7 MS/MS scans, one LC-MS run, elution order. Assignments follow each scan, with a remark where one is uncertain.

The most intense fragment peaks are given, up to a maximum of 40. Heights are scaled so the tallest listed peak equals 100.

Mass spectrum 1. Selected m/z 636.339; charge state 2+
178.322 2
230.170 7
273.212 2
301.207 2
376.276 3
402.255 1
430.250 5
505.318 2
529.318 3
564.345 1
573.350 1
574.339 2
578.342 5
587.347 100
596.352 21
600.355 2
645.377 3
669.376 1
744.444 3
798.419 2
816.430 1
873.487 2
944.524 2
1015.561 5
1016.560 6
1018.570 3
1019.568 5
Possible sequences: {"(tmt)-AEVAES(ph)K(tmt)": 0.85, "(tmt)-AEVAS(ph)EK(tmt)": 0.15}
Fragment annotation (first sequence): y1 at 376.276, b1 at 301.207, b2 at 430.250, b3 at 529.318, b4 at 600.355, y3-H3PO4 at 574.339, y4-H3PO4 at 645.377, y5-H3PO4 at 744.444, y6-H3PO4 at 873.487, b6-H3PO4 at 798.419, a1 at 273.212, a2 at 402.255, p-H3PO4^2 at 587.347, whole tag at 230.170

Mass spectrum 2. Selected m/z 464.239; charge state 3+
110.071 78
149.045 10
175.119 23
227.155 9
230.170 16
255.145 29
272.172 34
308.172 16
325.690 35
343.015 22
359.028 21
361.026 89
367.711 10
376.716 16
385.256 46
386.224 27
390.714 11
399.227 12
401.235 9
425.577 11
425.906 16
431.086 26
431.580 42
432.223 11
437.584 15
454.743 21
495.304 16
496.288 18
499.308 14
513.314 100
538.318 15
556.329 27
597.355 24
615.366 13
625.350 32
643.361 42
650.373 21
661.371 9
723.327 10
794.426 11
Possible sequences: {"(tmt)-S(ph)SLGSHQLPR": 0.50, "(tmt)-SS(ph)LGSHQLPR": 0.45}
Fragment annotation (first sequence): y1 at 175.119, y2 at 272.172, y3 at 385.256, y4 at 513.314, y5 at 650.373, y5^2 at 325.690, y7 at 794.426, y2-NH3 at 255.145, y4-H2O at 495.304, y4-NH3 at 496.288, b2-H3PO4 at 386.224, b3-H3PO4 at 499.308, b4-H3PO4 at 556.329, b5-H3PO4 at 643.361, b5-H2O at 723.327, b6-H3PO4^2 at 390.714, b7-H3PO4^2 at 454.743, p-H3PO4^3 at 431.580, Imm-H at 110.071, whole tag at 230.170

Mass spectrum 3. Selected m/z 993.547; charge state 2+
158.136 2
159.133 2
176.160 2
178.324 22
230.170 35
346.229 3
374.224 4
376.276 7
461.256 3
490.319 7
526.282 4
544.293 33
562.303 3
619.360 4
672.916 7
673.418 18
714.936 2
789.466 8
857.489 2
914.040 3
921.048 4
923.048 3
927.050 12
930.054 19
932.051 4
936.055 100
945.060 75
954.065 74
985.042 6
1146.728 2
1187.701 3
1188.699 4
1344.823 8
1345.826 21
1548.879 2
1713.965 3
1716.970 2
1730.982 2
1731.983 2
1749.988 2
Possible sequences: {"(tmt)-GSST(ph)PTK(tmt)GIENK(tmt)": 0.98}
Fragment annotation: y1 at 376.276, y2 at 490.319, y3 at 619.360, y5 at 789.466, y6 at 1146.728, y8 at 1344.823, y8^2 at 672.916, b2 at 374.224, b3 at 461.256, b4-H3PO4 at 544.293, a2 at 346.229, p-NH3^2 at 985.042, whole tag at 230.170

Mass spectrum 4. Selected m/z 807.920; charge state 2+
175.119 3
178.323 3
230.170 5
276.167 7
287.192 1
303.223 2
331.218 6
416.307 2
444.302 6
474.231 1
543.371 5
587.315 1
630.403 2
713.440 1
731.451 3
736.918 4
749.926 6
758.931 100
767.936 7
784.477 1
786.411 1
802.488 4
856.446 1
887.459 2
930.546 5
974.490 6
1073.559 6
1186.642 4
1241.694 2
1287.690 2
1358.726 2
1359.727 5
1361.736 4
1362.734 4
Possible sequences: {"(tmt)-TIVSTAQIS(ph)ETR": 0.98}
Fragment annotation: y1 at 175.119, y2 at 276.167, b1 at 331.218, b2 at 444.302, b3 at 543.371, b4 at 630.403, b5 at 731.451, b6 at 802.488, b7 at 930.546, y4-H3PO4 at 474.231, y5-H3PO4 at 587.315, y7-H3PO4 at 786.411, y8-H3PO4 at 887.459, y9-H3PO4 at 974.490, y10-H3PO4 at 1073.559, y11-H3PO4 at 1186.642, b5-H2O at 713.440, b6-H2O at 784.477, b10-H3PO4 at 1241.694, a1 at 303.223, a2 at 416.307, p-H3PO4^2 at 758.931, whole tag at 230.170

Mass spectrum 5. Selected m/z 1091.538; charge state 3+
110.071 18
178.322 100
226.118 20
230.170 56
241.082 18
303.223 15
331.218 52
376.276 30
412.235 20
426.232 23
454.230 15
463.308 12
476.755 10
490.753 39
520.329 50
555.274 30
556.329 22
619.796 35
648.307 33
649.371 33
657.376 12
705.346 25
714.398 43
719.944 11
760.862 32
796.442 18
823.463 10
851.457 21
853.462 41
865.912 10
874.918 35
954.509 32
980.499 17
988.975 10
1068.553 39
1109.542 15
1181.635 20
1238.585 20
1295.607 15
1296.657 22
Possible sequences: {"(tmt)-TPGATGHEEEGPQLDVEDLNTGFEGSK(tmt)": 0.99}
Fragment annotation: y1 at 376.276, y2 at 463.308, y3 at 520.329, y4 at 649.371, y5 at 796.442, y6 at 853.462, y7 at 954.509, y8 at 1068.553, y9 at 1181.635, y10 at 1296.657, b1 at 331.218, b4 at 556.329, b5 at 657.376, b6 at 714.398, b7 at 851.457, b7^2 at 426.232, b8 at 980.499, b8^2 at 490.753, b9 at 1109.542, b9^2 at 555.274, b10 at 1238.585, b10^2 at 619.796, b11 at 1295.607, b11^2 at 648.307, b13^2 at 760.862, b15^2 at 874.918, b17^2 at 988.975, b15-H2O^2 at 865.912, a1 at 303.223, a7 at 823.463, PQ internal at 226.118, PQLD internal at 454.230, Imm-H at 110.071, whole tag at 230.170

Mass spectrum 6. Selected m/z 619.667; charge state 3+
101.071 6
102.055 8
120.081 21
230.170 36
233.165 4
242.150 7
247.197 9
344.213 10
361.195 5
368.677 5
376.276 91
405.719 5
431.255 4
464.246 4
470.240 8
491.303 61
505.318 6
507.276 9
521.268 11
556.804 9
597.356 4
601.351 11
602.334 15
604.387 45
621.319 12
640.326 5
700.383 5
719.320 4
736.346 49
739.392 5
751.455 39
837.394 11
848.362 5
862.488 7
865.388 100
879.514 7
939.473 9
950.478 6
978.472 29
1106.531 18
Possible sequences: {"(tmt)-NYNDELQFLDK(tmt)": 0.99}
Fragment annotation: y1 at 376.276, y2 at 491.303, y3 at 604.387, y4 at 751.455, y5 at 879.514, b1 at 344.213, b2 at 507.276, b3 at 621.319, b4 at 736.346, b5 at 865.388, b6 at 978.472, b7 at 1106.531, y5-NH3 at 862.488, y5-H2O^2 at 431.255, b4-NH3 at 719.320, b5-NH3 at 848.362, a5 at 837.394, a6 at 950.478, LQ internal at 242.150, Imm-Q at 101.071, Imm-E at 102.055, Imm-F at 120.081, whole tag at 230.170

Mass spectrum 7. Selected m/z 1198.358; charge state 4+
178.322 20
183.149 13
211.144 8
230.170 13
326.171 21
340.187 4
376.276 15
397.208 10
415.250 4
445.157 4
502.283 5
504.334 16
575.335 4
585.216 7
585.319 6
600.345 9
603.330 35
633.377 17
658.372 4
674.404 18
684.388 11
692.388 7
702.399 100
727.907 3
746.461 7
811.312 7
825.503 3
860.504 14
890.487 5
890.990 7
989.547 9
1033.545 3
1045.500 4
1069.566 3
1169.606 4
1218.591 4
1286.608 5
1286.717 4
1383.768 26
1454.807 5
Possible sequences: {"(tmt)-GQSTVPPC(mmts)TAS(ph)PEPVK(tmt)AAEQM(ox)STLPIDAPSPLENLEQK(tmt)": 0.75, "(tmt)-GQSTVPPC(mmts)T(ph)ASPEPVK(tmt)AAEQM(ox)STLPIDAPSPLENLEQK(tmt)": 0.10, "another sequence or form": 0.15}
Fragment annotation (first sequence): y1 at 376.276, y2 at 504.334, y3 at 633.377, y4 at 746.461, y5 at 860.504, y6 at 989.547, y8^2 at 600.345, y9 at 1286.717, y10 at 1383.768, y10^2 at 692.388, y11 at 1454.807, y11^2 at 727.907, y14^2 at 890.487, b2 at 415.250, b3 at 502.283, b4 at 603.330, b5 at 702.399, b8 at 1045.500, y19-H2O^2 at 1169.606, b4-H2O at 585.319, b5-H2O at 684.388, b11-H3PO4 at 1286.608, b16-H3PO4^2 at 1033.545, a4 at 575.335, a5 at 674.404, LP-CO internal at 183.149, LP internal at 211.144, EPV internal at 326.171, PLE internal at 340.187, PIDA internal at 397.208, PPC(mmts)T internal at 445.157, PVK(tmt)AAE internal at 825.503, whole tag at 230.170, y14^2 isotope at 890.990

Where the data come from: The sample comes from Mus musculus. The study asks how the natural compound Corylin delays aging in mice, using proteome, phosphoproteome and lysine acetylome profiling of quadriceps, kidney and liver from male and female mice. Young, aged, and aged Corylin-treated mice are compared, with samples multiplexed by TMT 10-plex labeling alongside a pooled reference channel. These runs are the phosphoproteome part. Recorded for this sample: strain: C57BL/6J; material: quadriceps muscle; extract: TiO2 phosphopeptide enrichment (acetyl-lysine flow-through); sex: male; mixed groups: young, aged, aged + Corylin, pooled reference. Proteolysis: trypsin. Mass spectrometer used: Orbitrap Fusion Lumos.